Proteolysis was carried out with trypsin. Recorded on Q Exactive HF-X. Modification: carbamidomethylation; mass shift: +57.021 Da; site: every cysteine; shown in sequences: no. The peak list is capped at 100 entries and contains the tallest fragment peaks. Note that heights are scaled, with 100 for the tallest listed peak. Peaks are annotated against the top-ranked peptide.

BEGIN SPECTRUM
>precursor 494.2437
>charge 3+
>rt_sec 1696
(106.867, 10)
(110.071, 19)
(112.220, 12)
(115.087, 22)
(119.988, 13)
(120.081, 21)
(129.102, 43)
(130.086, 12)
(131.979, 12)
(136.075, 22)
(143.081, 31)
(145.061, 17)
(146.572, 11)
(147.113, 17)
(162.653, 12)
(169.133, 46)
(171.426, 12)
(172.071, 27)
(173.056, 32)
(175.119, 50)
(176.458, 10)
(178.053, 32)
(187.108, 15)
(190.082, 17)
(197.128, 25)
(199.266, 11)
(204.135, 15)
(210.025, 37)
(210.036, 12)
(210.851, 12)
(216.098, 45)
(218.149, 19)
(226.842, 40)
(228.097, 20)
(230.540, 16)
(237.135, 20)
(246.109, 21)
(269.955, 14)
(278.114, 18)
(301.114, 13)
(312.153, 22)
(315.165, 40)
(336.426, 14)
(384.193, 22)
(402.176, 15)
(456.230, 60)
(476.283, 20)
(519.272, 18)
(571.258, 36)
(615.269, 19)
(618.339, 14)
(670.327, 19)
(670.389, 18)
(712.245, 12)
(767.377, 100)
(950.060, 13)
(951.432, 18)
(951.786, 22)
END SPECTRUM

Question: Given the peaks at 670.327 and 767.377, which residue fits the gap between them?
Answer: The gap comes to 97.050. The residue that fits is proline (P), residue mass 97.053.

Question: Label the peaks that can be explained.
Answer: 175.12 is y1+ +R | 456.23 is y4+ +GSH | 571.26 is y5+ +D | 670.33 is y6+ +V | 767.38 is y7+ +P | 384.19 is y7++ | 173.06 is b2+ +DG | 301.11 is b3+ +Q | 615.27 is b6+ +SQV | 145.06 is a2+ | 312.15 is int. PVD | 315.17 is int. SQV | 110.07 is immonium H

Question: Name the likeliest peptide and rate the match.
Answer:
1. DGQSQVVPVDGSHR (confidence 99%)

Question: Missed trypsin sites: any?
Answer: Zero missed sites.

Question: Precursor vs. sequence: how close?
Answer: Theoretical m/z = 494.2428, thus error = +1.8 ppm.